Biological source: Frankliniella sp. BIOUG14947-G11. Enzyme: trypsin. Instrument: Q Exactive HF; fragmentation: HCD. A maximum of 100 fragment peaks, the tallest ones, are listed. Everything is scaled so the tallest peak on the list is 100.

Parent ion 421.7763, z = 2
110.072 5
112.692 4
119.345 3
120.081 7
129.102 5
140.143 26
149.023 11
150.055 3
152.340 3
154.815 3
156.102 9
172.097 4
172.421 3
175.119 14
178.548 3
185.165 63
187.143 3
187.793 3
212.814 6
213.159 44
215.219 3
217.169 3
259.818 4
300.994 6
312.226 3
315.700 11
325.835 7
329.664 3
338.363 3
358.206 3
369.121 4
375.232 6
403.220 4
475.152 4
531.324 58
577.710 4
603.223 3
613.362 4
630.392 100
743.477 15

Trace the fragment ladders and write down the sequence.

Neutral precursor mass: 841.538 Da, from m/z 421.7763 at charge 2+.

y series (read from the C-terminus; start 19.018, water plus a proton):
y1 175.119: +156.101 = R
y? 375.232: +200.113 = possibly L/I + S, or T + V
y? 531.324: +156.092 = possibly R, or G + V
y? 630.392: +99.068 = V
y? 743.477: +113.085 = L/I
MH+ - last y ion: 99.07 = V

From a start of one proton (1.007), the b ions read from the N-terminal end:
b2 213.159: +212.152 = possibly L/I + V
b3 312.226: +99.067 = V

Together the steps give VLV(156.092 Da)(200.113 Da)R, with each open stretch written as its mass. Each L may be isoleucine.

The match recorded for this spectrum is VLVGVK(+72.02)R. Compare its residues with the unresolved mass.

156.092: GV, 156.090 by calculation
200.113: K(+72.02), 200.116 by calculation
Total: 841.539 Da calculated, 841.538 Da from the precursor.

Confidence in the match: strong, 90%
Peak identities: y1+ at 175.119; a2+ at 185.165; b2+ at 213.159; b3+ at 312.226; y5++ at 315.700; y2-NH3+ at 358.206; y2+ at 375.232; y4+ at 531.324; y5-NH3+ at 613.362; y5+ at 630.392; y6+ at 743.477